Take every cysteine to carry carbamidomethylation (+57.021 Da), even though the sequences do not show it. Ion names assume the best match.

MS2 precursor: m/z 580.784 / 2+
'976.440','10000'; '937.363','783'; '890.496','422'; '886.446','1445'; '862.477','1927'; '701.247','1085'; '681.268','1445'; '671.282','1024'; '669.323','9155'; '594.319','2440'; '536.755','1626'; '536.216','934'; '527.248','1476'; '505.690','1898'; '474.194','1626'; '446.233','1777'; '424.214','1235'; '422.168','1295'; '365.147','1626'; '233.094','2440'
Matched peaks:
424.214  y3+
669.323  y6+
976.440  y9+
536.755  y10-NH3++
365.147  int(SGYG)
Ranked matches:
  AISGYGSTYNK [90%]
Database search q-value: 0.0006
Protein's organism: Flavobacterium johnsoniae
Observed mass: 1159.553 Da

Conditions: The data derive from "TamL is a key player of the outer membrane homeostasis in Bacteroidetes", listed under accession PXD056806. Sample species: Flavobacterium johnsoniae. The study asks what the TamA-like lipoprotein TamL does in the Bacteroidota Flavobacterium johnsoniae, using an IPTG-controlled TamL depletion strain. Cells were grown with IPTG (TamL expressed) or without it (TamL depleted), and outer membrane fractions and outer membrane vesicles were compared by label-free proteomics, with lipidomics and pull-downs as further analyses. Sample details: medium: CYE medium. For digestion, trypsin was used. Instrument | timsTOF Pro.